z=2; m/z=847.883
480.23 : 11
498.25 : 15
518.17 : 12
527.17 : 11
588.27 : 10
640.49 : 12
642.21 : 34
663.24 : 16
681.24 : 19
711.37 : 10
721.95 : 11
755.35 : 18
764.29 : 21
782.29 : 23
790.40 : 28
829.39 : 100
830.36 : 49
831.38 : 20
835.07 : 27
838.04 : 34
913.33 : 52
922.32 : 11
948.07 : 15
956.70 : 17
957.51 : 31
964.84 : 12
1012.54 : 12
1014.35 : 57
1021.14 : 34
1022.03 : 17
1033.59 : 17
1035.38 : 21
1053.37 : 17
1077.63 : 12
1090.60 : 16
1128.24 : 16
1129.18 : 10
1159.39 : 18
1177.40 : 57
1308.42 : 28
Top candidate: GTDIMYTGTLDC[+57.0215]WR[+6.0201]
Match probability: 0.99
Modified residues: carbamidomethylation on C12 and a heavy SILAC label on R14
Calculated monoisotopic mass: 1693.7536 Da
Matched intensity: 45%
Organism: Homo sapiens
Precursor neutral mass: 1693.751 Da
Order not shown by the fragments: G1-D3, G8-T9, C12-R14
Peak identities:
480.23 : 11 (?)
498.25 : 15 (?)
518.17 : 12 (b5)
527.17 : 11 (y3)
588.27 : 10 (?)
640.49 : 12 (?)
642.21 : 34 (y4)
663.24 : 16 (b6-H2O)
681.24 : 19 (b6)
711.37 : 10 (y11 2+)
721.95 : 11 (?)
755.35 : 18 (y5)
764.29 : 21 (b7-H2O)
782.29 : 23 (b7)
790.40 : 28 (?)
829.39 : 100 (?)
830.36 : 49 (?)
831.38 : 20 (?)
835.07 : 27 (?)
838.04 : 34 (?)
913.33 : 52 (y7)
922.32 : 11 (b9-H2O)
948.07 : 15 (?)
956.70 : 17 (?)
957.51 : 31 (?)
964.84 : 12 (?)
1012.54 : 12 (?)
1014.35 : 57 (y8)
1021.14 : 34 (?)
1022.03 : 17 (?)
1033.59 : 17 (?)
1035.38 : 21 (b10-H2O)
1053.37 : 17 (b10)
1077.63 : 12 (?)
1090.60 : 16 (?)
1128.24 : 16 (?)
1129.18 : 10 (?)
1159.39 : 18 (y9-H2O)
1177.40 : 57 (y9)
1308.42 : 28 (y10)

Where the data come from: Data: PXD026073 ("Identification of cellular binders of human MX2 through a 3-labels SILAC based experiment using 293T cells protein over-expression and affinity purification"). Material from Homo sapiens was analysed. Peptides were produced with trypsin as the protease. Spectra from LTQ Orbitrap Velos. Expect fragment mass errors of up to 0.5 m/z.